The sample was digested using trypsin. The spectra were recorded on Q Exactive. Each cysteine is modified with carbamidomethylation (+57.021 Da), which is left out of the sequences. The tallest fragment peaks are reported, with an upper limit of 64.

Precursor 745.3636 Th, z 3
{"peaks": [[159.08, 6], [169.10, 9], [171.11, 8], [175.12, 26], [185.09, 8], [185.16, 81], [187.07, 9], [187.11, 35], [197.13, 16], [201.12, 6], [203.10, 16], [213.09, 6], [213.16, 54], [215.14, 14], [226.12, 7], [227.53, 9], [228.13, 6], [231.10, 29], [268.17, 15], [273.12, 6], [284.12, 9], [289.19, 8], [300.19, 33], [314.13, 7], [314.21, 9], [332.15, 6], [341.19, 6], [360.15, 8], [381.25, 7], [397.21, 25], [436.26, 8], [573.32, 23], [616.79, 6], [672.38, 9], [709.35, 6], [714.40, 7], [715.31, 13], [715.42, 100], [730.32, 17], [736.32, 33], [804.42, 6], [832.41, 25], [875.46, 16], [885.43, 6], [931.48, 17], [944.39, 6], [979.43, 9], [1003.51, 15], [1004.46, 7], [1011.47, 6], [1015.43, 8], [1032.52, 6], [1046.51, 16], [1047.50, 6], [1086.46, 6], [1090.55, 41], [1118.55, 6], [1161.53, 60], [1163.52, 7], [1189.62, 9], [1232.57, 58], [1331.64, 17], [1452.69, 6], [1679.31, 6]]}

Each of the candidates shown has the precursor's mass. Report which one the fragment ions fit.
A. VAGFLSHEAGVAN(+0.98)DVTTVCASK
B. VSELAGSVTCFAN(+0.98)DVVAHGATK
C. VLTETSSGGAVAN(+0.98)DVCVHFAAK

C
A count of matched b and y ions gives 3 for A, 2 for B and 14 for C.

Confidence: 98%
Marked peaks:
a2	185.16
y2-NH3	201.12
b2	213.16
int GAV	228.13
int SGGA	273.12
y3	289.19
int TET-H2O	314.13
b3	314.21
int TET	332.15
y4	436.26
y5	573.32
y11 2+	616.79
y6	672.38
b9	832.41
b10-H2O	885.43
y8	931.48
y20 2+	1011.47
y9	1046.51
y10	1161.53
y11	1232.57
y12	1331.64